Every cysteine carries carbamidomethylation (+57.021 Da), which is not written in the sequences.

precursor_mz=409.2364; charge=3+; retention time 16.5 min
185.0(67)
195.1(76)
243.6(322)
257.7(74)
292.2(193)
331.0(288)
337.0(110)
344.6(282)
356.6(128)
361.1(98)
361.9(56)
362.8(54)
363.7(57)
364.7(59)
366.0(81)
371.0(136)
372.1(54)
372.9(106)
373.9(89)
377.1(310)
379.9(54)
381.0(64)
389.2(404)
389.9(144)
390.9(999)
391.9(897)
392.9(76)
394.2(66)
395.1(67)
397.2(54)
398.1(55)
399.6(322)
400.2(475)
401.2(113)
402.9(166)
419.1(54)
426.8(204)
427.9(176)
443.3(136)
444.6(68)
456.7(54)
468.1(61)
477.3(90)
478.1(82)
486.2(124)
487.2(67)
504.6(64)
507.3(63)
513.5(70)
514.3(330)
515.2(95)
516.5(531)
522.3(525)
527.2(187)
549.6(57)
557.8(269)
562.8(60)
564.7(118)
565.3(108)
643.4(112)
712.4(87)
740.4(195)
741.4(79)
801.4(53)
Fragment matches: y4 443.3, y5 514.3, y5^2 257.7, y6 643.4, y7 740.4, y10^2 516.5, y10^3 344.6, y11^2 564.7, y11^3 377.1, b2 195.1, b4 389.2, b5 486.2, b5^2 243.6, b7 712.4, b7^2 356.6, b3 or b6^2 292.2, y5+i 515.2, y7+i 741.4
Top hit: PPPPPPEAAKPK (confident)
Formula: C58H92N14O15
Precursor error: +0.6 ppm
Intensity explained: 34%
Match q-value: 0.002
Taxon: Chlamydomonas reinhardtii
Residues whose order the peaks leave open: A9-K12

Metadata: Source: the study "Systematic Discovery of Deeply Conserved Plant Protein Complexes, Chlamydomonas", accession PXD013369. The biological source of the sample is Chlamydomonas reinhardtii. Sample details: run type: fraction series; material: whole cells; fraction: 50. Digestion protease: trypsin. Frag. method: CID. Fragment tolerance: 0.5 m/z.